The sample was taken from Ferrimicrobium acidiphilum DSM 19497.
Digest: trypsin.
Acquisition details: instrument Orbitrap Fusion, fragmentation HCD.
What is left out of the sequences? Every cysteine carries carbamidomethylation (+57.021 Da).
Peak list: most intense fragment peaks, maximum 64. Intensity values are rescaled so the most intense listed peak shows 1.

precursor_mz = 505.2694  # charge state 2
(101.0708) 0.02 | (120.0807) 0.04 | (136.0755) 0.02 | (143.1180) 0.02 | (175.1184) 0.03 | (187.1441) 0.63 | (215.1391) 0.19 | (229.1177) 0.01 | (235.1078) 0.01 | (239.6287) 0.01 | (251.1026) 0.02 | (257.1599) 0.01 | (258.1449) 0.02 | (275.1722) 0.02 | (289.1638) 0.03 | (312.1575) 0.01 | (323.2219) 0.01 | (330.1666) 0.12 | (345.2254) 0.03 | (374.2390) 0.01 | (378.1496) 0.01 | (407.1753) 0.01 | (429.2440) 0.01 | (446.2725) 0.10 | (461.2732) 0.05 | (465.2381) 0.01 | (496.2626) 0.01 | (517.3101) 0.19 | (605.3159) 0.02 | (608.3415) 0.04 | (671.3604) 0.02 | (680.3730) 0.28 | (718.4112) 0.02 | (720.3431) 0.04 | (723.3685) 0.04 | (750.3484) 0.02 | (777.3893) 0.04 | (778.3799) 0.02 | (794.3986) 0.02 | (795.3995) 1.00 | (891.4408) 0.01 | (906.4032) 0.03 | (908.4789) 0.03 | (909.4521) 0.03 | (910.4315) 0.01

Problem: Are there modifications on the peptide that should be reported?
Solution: No, nothing to report.

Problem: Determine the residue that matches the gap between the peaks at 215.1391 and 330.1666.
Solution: Difference 115.0275, in line with aspartate (D) (residue mass 115.0269).

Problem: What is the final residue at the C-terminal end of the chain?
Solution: The residue is arginine (R).

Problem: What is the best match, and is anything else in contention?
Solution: TLDYATGLR - 0.99

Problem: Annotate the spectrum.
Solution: 175.1184: y1, 345.2254: y3, 446.2725: y4, 517.3101: y5, 680.3730: y6, 795.3995: y7, 908.4789: y8, 215.1391: b2, 330.1666: b3, 429.2440: y4-NH3, 777.3893: y7-H2O, 778.3799: y7-NH3, 312.1575: b3-H2O, 187.1441: a2, 496.2626: precursor-H2O²⁺, 229.1177: internal LD, 235.1078: internal YA, 136.0755: imm Y

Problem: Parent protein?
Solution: 1,2-epoxyphenylacetyl-CoA isomerase (paaG1, A0A0D8FU83), residues 247 to 255.

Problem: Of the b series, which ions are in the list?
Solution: b2 and b3.

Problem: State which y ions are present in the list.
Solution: y1, y3, y4, y5, y6, y7 and y8.

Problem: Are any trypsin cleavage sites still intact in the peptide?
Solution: It has none.